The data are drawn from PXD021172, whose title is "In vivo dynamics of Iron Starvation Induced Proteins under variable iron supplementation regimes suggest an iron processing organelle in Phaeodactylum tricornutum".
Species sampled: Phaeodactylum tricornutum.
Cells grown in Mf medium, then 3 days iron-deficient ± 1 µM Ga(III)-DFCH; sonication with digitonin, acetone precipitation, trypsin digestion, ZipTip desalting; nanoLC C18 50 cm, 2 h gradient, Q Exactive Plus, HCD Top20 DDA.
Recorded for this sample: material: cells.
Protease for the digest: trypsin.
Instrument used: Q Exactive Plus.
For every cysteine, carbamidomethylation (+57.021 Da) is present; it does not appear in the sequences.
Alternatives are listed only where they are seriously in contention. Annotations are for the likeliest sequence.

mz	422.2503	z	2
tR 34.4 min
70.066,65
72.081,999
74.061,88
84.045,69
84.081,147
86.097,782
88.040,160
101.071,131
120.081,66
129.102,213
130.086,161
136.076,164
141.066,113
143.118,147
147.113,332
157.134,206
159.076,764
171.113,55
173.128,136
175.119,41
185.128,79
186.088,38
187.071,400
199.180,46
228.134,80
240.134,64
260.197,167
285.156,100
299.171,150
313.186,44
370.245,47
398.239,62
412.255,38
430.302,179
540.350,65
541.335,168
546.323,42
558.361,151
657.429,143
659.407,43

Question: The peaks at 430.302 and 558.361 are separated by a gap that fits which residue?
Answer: Gap: 128.059 | Match: glutamine (Q) | Residue mass: 128.059

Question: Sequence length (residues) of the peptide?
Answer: The peptide has 8 residues.

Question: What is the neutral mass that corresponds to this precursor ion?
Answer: The m/z less the proton mass (1.00728), all multiplied by 2, is 842.486 Da.

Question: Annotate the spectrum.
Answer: 72.08 (imm(V)) | 84.05 (imm(Q-NH3)) | 84.08 (imm(K-NH3)) | 86.10 (imm(L/I)) | 88.04 (a1) | 101.07 (imm(Q)) | 129.10 (y1-H2O) | 130.09 (y1-NH3) | 143.12 (internal AV-CO) | 147.11 (y1) | 159.08 (a2) | 171.11 (internal AV) | 186.09 (internal QG) | 187.07 (b2) | 228.13 (internal VQ) | 260.20 (y2) | 285.16 (internal VQG) | 299.17 (internal AVQ) | 398.24 (internal VQGL) | 412.26 (internal QGLI) | 430.30 (y4) | 541.34 (y5-NH3) | 558.36 (y5) | 657.43 (y6)

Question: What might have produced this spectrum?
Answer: DAVQGLIK
How sure: high, 99%

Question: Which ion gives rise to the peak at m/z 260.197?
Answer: That peak, m/z 260.197, is y2: the last 2 residues (IK), charge 1+.

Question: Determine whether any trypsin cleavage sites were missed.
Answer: No.